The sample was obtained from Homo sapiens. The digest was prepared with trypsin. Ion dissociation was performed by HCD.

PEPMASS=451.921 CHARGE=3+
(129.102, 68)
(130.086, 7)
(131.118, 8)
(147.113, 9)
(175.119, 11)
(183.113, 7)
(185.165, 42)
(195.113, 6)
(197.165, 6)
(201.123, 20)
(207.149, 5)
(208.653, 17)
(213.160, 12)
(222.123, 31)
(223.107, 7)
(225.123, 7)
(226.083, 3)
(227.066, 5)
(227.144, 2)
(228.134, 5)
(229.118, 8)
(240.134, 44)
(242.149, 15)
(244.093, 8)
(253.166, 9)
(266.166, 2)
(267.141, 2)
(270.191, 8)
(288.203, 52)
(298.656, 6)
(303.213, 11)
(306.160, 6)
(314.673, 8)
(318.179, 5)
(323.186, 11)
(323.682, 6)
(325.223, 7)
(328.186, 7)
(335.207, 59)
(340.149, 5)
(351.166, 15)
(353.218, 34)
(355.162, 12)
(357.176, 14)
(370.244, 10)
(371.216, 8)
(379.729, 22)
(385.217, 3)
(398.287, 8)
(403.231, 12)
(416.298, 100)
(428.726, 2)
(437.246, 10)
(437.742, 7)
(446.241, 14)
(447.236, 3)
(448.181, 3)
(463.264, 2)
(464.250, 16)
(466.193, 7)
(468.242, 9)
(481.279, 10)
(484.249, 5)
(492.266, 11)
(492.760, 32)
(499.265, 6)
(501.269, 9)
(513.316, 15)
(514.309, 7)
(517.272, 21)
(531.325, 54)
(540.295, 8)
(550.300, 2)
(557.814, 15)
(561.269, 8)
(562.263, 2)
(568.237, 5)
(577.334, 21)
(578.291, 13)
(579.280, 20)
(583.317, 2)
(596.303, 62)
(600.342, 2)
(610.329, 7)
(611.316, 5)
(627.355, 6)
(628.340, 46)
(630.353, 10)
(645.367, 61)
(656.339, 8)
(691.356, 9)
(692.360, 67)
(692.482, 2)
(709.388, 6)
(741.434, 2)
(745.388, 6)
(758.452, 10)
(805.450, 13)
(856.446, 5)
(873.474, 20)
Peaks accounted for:
ion	m/z
y1+	147.11
y2+	303.21
y3+	416.30
y3++	208.65
y4+	531.33
y4++	266.17
y5+	645.37
y5++	323.19
y6+	758.45
y6++	379.73
y7+	873.47
y7++	437.25
y8++	501.27
y9++	557.81
b2+	240.13
b3+	353.22
b4+	481.28
b5+	596.30
b5++	298.66
b6+	709.39
y1-H2O+	129.10
y1-NH3+	130.09
y3-H2O+	398.29
y4-H2O+	513.32
y5-H2O+	627.36
y5-NH3+	628.34
y5-NH3++	314.67
y6-NH3++	371.22
y7-NH3+	856.45
y7-NH3++	428.73
y8-H2O++	492.27
y8-NH3++	492.76
b2-H2O+	222.12
b2-NH3+	223.11
b3-H2O+	335.21
b4-H2O+	463.26
b4-NH3+	464.25
b5-H2O+	578.29
b5-NH3+	579.28
b6-NH3+	692.36
b9-H2O++	517.27
a3+	325.22
p-NH3+++	446.24
internal DL-CO	201.12
internal LN	228.13
internal DL	229.12
internal LQ	242.15
internal QD	244.09
internal LR	270.19
internal LQD	357.18
internal KLQ	370.24
internal DLR	385.22
internal NDLR	499.27
Interpretation: (-17.03)-QKLQDLNDLRK
Assignment confidence: 99%
Modifications: cyclisation to pyroglutamate on the N-terminus; Chemical formula: C58H100N18O19; Explained intensity: 73%; Bond coverage: 9 of 10; Protein: Protein Hook homolog 1 (HOOK1, Q9UJC3); Residues: 328-338; Taxon: Homo sapiens; Neutral mass: 1352.741 Da